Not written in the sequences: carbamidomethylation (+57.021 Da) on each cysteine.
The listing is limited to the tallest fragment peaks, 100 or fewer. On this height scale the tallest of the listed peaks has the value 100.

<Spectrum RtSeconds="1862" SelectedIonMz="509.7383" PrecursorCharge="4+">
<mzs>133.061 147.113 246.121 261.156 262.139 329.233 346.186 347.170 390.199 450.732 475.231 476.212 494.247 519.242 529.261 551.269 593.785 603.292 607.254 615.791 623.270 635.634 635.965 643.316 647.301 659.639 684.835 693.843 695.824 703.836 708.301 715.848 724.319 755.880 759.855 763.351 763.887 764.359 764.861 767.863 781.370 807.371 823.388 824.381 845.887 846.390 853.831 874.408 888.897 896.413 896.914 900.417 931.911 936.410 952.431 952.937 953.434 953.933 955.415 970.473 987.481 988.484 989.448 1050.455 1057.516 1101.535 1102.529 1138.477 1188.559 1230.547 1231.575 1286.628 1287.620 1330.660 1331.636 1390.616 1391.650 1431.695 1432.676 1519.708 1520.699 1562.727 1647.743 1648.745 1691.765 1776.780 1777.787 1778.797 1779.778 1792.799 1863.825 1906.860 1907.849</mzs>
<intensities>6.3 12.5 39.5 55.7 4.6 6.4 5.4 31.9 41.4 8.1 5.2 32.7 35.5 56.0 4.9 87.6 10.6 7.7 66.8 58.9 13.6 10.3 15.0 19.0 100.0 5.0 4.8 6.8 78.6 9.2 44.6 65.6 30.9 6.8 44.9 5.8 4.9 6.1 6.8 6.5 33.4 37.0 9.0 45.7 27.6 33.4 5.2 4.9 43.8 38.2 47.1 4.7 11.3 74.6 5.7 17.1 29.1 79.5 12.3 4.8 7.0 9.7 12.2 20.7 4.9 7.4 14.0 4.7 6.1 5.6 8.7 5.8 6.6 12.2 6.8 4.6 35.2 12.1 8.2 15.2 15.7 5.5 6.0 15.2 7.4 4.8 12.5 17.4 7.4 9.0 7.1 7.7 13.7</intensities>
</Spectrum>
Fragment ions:
mz,ion
147.113,y_1
262.139,y_2
623.270,y_5
724.319,y_6
823.388,y_7
952.431,y_8
1792.799,y_15
246.121,z_2
347.170,z_3
476.212,z_4
607.254,z_5
708.301,z_6
807.371,z_7
936.410,z_8
1050.455,z_9
695.824,z_12++
759.855,z_13++
1647.743,z_14
824.381,z_14++
1776.780,z_15
888.897,z_15++
952.937,z_16++
635.634,z_16+++
133.061,c_1
261.156,c_2
390.199,c_3
519.242,c_4
647.301,c_5
450.732,c_7++
987.481,c_8
494.247,c_8++
1101.535,c_9
551.269,c_9++
615.791,c_10++
715.848,c_12++
781.370,c_13++
845.887,c_14++
896.413,c_15++
1906.860,c_16
953.933,c_16++
1391.650,z_12+H
1519.708,z_13+H
1648.745,z_14+H
1777.787,z_15+H
635.965,z_16+++ isotope
846.390,c_14++ isotope
896.914,c_15++ isotope
953.434,z_16++ isotope
1520.699,z_13+H isotope
1778.797,z_15+H isotope
1907.849,c_16 isotope
Sequence: DKEEQRPSNEVTMETDK - almost certain, 99%
Precursor mass error: +3.8 ppm
Intensity explained: 84%
Bond coverage: 15 of 16
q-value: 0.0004
From protein: Protein FAM114A2 (Fam114a2, Q8VE88)
Position in protein: 213-229
Species: Mus musculus
Measured neutral mass: 2034.924 Da
Residues whose order the peaks leave open: R6-P7

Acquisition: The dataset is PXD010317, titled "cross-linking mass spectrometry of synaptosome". The biological material was derived from Mus musculus. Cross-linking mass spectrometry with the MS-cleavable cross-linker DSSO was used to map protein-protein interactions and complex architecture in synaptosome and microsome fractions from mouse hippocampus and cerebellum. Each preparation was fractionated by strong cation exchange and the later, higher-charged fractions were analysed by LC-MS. Sample details: run type: fraction series; strain: C57BL/6; material: cerebellum; extract: synaptosome fraction; treatment: DSSO cross-linking; fraction: SCX fraction 17. Protease: trypsin. The mass spectrometer used was LTQ Orbitrap Elite, with ETD as the fragmentation method.